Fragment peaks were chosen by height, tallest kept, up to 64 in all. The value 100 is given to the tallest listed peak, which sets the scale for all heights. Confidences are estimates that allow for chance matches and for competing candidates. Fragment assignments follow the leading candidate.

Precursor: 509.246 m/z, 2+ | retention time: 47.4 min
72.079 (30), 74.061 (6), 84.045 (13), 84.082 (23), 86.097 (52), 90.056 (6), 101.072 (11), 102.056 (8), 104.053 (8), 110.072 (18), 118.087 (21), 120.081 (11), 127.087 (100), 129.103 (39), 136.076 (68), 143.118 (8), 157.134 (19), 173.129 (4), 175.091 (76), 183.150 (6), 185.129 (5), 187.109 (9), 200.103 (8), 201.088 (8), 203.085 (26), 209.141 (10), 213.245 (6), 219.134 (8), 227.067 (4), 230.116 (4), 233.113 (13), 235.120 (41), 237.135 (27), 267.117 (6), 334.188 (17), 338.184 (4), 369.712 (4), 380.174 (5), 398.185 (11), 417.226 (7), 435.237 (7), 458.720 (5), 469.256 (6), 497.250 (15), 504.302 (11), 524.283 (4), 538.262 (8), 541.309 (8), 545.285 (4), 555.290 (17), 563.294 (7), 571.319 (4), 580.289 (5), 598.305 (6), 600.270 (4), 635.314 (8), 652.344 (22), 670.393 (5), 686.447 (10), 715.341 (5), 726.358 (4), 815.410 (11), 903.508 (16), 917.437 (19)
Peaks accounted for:
ion	m/z
y1 +A	90.06
y5	555.29
y6 +P	652.34
y7 +Y	815.41
b2 +AM	203.09
b5 +YPH	600.27
y2-H2O	200.10
y2-NH3	201.09
y5-NH3	538.26
y6-NH3	635.31
a2	175.09
int(PHV)	334.19
int(HVT)	338.18
int(YPH)	398.19
int(PHVT)	435.24
int(YPHV)	497.25
int(PHVTQ)	563.29
Imm-V	72.08
Imm-T	74.06
Imm-Q-NH3	84.05
Imm-Q	101.07
Imm-M	104.05
Imm-H	110.07
Imm-Y	136.08
Putative IDs:
  AMYPHVTQA (prob. 99%)
Formula: C45H68N12O13S; Monoisotopic mass: 1016.4750 Da; Cleavages seen: 5 of 8; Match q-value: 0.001; Source protein: Mitochondrial Rho GTPase 1 (RHOT1, Q8IXI2); Species: Homo sapiens

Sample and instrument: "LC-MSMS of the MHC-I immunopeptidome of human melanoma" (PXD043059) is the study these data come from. The sample comes from Homo sapiens. Sample conditions: extract: MHC class I immunoprecipitated peptides. Proteolytic digestion was not part of the sample preparation. Note that the instrument was orbitrap.